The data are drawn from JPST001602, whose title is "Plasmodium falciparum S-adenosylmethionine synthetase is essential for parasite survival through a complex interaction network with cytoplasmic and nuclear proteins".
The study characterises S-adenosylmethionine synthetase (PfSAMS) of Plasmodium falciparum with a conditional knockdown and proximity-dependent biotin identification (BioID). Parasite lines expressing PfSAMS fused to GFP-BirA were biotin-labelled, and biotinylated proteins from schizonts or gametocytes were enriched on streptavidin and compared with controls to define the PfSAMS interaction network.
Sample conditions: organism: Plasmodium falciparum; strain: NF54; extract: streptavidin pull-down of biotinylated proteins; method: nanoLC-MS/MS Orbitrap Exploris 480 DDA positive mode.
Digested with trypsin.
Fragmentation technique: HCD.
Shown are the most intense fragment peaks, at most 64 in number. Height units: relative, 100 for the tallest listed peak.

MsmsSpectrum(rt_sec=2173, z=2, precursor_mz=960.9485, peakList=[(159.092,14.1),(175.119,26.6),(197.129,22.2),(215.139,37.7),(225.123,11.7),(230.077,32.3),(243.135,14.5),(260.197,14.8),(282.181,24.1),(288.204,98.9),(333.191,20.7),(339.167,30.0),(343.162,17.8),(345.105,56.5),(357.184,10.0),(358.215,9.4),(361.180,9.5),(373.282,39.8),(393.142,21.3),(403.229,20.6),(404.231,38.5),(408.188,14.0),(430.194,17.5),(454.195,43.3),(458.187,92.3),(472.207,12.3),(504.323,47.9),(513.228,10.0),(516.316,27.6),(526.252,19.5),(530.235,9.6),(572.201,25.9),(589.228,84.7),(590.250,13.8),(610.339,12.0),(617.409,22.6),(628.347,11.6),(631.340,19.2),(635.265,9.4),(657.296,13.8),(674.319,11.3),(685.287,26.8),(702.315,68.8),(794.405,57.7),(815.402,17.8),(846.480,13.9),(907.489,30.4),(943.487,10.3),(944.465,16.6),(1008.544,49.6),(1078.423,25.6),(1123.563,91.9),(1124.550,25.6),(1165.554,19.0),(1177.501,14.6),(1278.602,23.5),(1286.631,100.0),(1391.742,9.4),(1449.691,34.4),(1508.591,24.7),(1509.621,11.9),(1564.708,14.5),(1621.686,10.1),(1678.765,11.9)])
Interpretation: ELNDYYDTIYDIDIR
Estimated probability: 0.99
Modified residues: none; Molecular formula: C86H125N19O31; Mass error: +1.9 ppm; Share of listed intensity explained: 46%; Bonds covered: 13 of 14; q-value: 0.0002; Observed mass: 1919.882 Da; Order not shown by the fragments: E1-L2
Peak assignments:
175.119  y(1)
288.204  y(2)
403.229  y(3)
516.316  y(4)
631.340  y(5)
794.405  y(6)
907.489  y(7)
1008.544  y(8)
1123.563  y(9)
1286.631  y(10)
1449.691  y(11)
1564.708  y(12)
1678.765  y(13)
243.135  b(2)
357.184  b(3)
472.207  b(4)
635.265  b(5)
225.123  b(2)-H2O
339.167  b(3)-H2O
454.195  b(4)-H2O
215.139  a(2)
230.077  internal ND
343.162  internal LND
393.142  internal NDY